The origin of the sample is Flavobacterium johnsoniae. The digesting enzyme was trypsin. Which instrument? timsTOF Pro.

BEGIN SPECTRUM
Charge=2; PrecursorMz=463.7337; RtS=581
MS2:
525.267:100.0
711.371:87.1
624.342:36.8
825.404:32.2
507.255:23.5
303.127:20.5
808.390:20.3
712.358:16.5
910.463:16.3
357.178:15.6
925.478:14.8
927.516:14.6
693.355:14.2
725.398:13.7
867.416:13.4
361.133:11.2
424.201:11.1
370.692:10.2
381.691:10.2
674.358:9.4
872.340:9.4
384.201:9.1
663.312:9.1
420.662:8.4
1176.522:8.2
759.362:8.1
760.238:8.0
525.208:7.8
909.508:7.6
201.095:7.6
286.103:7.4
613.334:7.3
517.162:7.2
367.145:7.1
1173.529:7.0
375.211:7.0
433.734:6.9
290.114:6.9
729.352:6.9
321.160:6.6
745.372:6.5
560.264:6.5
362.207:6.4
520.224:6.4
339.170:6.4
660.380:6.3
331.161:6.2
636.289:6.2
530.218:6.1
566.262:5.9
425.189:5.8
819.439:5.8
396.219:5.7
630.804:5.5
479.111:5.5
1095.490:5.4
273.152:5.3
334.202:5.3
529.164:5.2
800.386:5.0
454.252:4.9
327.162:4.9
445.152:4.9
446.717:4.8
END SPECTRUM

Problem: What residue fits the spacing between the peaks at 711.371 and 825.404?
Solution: For a gap of 114.033, the match is asparagine (N), with residue mass 114.043.

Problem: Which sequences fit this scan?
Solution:
  TNSVYGSAK 99%

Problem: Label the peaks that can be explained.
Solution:
286.103  b3-NH3
303.127  b3
362.207  y4
507.255  y5-H2O
525.267  y5
624.342  y6
693.355  y7-H2O
711.371  y7
808.390  y8-NH3
825.404  y8

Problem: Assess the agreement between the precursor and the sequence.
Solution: Error in ppm: +2.5 (calculated m/z 463.7325).

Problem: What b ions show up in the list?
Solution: b3.